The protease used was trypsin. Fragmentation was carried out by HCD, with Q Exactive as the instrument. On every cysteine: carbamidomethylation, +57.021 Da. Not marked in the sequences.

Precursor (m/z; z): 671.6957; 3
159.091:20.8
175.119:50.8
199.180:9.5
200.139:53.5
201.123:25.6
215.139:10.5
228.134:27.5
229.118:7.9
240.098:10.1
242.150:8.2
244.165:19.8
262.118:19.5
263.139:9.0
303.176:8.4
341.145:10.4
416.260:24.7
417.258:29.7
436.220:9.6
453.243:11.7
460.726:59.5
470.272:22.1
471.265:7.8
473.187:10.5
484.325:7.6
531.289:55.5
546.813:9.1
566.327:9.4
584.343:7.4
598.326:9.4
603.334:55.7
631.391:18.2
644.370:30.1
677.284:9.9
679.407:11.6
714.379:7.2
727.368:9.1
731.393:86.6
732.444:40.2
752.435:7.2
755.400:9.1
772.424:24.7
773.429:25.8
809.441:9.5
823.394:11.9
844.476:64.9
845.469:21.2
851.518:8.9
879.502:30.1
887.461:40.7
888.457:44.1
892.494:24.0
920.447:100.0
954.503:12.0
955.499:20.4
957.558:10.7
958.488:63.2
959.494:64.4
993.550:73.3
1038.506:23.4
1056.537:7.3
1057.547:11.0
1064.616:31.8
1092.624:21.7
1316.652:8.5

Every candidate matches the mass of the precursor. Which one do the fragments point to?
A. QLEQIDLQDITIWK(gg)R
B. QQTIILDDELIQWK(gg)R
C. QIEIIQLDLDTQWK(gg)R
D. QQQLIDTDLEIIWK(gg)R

Candidate B: QQTIILDDELIQWK(gg)R. The b and y ions that match come to 5 for A, 10 for B, 5 for C and 3 for D.

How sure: 99%
Peak identities: [(159.091, "imm(W)"), (175.119, "y1+"), (240.098, "b2-NH3+"), (341.145, "b3-NH3+"), (417.258, "y2+"), (453.243, "b4-H2O+"), (471.265, "b4+"), (473.187, "LDDE internal"), (566.327, "b5-H2O+"), (584.343, "b5+"), (603.334, "y3+"), (679.407, "b6-H2O+"), (714.379, "y4-NH3+"), (731.393, "y4+"), (844.476, "y5+"), (957.558, "y6+"), (1038.506, "b9-H2O+"), (1056.537, "b9+"), (1316.652, "y9+")]